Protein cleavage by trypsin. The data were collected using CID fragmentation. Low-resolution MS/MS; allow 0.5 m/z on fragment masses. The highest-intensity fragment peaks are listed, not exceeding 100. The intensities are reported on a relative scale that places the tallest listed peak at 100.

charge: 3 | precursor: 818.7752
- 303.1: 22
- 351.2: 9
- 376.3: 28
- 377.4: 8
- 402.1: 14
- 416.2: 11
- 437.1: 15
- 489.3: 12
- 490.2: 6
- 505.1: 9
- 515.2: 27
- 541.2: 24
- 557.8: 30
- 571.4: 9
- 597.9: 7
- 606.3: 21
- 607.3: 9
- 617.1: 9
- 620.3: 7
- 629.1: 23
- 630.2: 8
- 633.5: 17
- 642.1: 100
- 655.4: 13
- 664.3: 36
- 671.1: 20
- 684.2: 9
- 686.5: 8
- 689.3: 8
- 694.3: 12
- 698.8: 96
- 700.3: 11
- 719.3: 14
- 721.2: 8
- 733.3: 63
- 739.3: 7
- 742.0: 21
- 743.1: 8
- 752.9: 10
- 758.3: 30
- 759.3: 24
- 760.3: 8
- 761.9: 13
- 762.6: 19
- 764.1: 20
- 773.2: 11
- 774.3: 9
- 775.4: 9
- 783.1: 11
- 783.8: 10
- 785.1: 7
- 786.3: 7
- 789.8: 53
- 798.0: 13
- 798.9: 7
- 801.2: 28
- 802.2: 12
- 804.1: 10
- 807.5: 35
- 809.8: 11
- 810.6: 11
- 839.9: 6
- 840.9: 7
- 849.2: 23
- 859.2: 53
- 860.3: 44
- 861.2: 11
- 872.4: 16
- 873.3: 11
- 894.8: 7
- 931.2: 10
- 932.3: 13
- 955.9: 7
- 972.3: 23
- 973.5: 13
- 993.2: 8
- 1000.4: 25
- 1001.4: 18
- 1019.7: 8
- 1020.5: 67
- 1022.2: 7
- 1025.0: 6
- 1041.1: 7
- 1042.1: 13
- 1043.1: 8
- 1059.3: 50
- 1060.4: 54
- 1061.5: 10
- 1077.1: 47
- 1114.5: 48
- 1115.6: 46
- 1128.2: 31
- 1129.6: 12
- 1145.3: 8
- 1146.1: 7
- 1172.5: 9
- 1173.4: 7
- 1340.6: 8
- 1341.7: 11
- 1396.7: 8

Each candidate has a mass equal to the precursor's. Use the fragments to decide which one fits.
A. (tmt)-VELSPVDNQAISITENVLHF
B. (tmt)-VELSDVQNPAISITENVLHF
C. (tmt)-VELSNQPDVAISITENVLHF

B, (tmt)-VELSDVQNPAISITENVLHF.

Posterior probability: 0.99
Peak annotations: y2 303.1; y3 416.2; y4 515.2; y5 629.1; y6 758.3; y7 859.2; y8 972.3; y9 1059.3; y10 1172.5; y12 1340.6; b5 773.2; b6 872.4; b7 1000.4; b8 1114.5; b10++ 642.1; b11++ 698.8; b12++ 742.0; b17++ 1020.5; b11-H2O++ 689.3; b14-H2O++ 839.9; y5 M+1 630.2; b6 M+1 873.3; y8 M+1 973.5; b7 M+1 1001.4; y10 M+1 1173.4